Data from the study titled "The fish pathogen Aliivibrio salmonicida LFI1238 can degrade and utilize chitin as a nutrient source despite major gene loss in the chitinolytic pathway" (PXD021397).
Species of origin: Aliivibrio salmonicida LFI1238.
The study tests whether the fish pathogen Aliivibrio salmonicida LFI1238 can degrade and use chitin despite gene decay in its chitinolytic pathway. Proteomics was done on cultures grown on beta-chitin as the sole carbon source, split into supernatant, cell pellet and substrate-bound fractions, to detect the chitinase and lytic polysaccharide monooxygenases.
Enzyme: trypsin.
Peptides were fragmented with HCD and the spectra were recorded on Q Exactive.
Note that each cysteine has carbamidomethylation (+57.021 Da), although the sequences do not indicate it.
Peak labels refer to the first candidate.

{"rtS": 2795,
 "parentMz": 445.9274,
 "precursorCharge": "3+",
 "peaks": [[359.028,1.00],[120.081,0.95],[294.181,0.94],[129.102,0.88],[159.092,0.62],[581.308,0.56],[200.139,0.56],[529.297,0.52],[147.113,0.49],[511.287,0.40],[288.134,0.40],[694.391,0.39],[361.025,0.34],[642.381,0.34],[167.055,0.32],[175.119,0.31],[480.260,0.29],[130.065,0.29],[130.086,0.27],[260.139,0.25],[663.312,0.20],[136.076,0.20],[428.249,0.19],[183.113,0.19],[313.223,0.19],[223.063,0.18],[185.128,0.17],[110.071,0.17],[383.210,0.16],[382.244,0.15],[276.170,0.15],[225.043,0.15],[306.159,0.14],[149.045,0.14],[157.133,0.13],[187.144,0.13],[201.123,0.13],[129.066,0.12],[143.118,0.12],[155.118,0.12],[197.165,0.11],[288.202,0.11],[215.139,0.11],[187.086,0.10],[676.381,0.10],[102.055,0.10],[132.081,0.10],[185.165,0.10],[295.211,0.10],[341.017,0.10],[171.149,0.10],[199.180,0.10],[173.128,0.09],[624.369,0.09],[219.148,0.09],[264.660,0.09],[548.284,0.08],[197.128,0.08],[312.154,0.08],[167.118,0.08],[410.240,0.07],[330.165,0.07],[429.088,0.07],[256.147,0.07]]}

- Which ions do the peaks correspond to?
  y1 (147.113), y2 (294.181), y3 (480.260), y4 (581.308), y5 (694.391), b2 (200.139), b3 (313.223), b4 (428.249), b5 (529.297), b6 (642.381), y1-H2O (129.102), y1-NH3 (130.086), y2-H2O (276.170), y5-H2O (676.381), b2-NH3 (183.113), b3-H2O (295.211), b4-H2O (410.240), b5-H2O (511.287), b5-H2O++ (256.147), b6-H2O (624.369), int. AI-CO (157.133), int. AI (185.128), int. TL-CO (187.144), int. TL-H2O (197.128), int. TL (215.139), int. TW-CO (260.139), int. TW (288.134), int. IDT-H2O (312.154), int. IDT (330.165), int. LTWF (548.284), imm(F) (120.081), imm(W) (159.092)

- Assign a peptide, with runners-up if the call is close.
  {"KAIDTLLTWFK": "very strong"}